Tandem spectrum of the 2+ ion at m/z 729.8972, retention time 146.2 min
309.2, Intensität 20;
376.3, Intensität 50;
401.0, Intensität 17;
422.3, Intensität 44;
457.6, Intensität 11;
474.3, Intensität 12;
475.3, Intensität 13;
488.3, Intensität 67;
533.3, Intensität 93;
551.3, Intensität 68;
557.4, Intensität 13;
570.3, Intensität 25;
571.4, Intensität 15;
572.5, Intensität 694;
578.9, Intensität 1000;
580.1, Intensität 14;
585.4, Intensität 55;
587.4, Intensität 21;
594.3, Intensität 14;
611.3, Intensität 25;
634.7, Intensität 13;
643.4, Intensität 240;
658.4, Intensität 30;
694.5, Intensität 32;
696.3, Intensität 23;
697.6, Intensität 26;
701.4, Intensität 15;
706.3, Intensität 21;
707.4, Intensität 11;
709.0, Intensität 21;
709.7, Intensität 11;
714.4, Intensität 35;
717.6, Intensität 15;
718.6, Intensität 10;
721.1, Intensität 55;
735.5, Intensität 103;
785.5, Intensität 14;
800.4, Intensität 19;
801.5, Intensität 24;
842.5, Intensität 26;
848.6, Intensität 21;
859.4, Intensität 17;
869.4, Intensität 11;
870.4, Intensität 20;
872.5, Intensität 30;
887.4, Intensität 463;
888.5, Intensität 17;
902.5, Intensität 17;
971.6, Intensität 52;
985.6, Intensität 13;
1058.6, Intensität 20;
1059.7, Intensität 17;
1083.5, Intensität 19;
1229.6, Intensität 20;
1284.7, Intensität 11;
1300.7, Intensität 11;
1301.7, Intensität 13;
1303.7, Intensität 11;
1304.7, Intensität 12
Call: [Acetyl]-MEPPNLYPVK[TMT6plex]
Assignment confidence: secure
Modifications: acetylation on the N-terminus and a TMT 6/10/11-plex tag on K10; Elemental formula: C65[13C]4H108N13[15N]O18S; Mass error: +0.5 ppm; Explained intensity: 72%; Protein match: Desumoylating isopeptidase 1 (DESI1, Q6ICB0); Species: Homo sapiens; Order taken from the database: P3-N5, P8-V9
Annotation:
- 376.3: y1
- 572.5: y3
- 578.9: y8(2+)
- 611.3: b5
- 643.4: y9(2+)
- 696.3: a6
- 706.3: b6-18
- 721.1: parent-18(2+)
- 735.5: y4
- 848.6: y5
- 870.4: b7-17
- 887.4: b7
- 888.5: b7 13C
- 1083.5: b9

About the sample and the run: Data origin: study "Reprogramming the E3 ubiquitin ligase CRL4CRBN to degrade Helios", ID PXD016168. organism=Homo sapiens. Recorded for this sample: run type: fraction series; strain: Jurkat; material: cells; health: T-cell acute lymphoblastic leukemia cell line; time: 4 hours; tmt channels: vehicle (DMSO) x3, ALV1 1 µM, ALV2 1 µM; fraction: 8. Digest: trypsin. These are CID spectra acquired on Orbitrap Fusion Lumos. Low-resolution MS/MS; allow 0.5 m/z on fragment masses.